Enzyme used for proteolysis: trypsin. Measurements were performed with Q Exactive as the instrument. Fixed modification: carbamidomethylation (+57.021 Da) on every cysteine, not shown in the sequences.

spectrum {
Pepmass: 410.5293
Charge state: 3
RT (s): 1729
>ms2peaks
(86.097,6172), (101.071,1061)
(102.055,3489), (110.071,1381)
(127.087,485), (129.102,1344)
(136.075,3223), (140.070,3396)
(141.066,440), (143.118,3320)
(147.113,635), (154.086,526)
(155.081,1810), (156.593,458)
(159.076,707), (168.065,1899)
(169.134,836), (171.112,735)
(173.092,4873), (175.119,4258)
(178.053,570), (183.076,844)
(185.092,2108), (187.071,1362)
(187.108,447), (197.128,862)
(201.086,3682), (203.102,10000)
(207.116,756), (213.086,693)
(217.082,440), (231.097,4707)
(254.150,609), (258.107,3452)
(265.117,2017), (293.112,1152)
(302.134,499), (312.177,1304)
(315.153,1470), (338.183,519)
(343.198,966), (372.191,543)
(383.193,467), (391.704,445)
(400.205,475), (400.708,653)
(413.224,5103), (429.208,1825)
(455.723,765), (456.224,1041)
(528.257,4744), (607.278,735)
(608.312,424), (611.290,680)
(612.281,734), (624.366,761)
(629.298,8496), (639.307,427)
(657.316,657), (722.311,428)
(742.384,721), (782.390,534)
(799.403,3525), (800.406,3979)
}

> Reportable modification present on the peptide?
Nope.

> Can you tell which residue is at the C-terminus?
Arginine [R].

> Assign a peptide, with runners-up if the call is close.
TEAEGITDTHR (very high, 99%)

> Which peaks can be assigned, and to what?
86.097: immonium L/I
102.055: immonium E
110.071: immonium H
143.118: internal GI-CO
156.593: y2^2
159.076: internal EG-CO
171.112: internal GI
173.092: internal EA-CO
175.119: y1
183.076: internal EA-H2O
187.071: internal EG
201.086: internal EA
203.102: a2
207.116: y3^2
213.086: b2-H2O
217.082: internal TD
231.097: b2
258.107: internal AEG
302.134: b3
312.177: y2
315.153: y5^2
400.205: y7^2
413.224: y3
455.723: y8-H2O^2
611.290: y5-H2O
629.298: y5
742.384: y6
799.403: y7

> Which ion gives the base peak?
The ion at m/z 203.102 is a2, corresponding to the first 2 residues (TE), charge 1+, minus CO.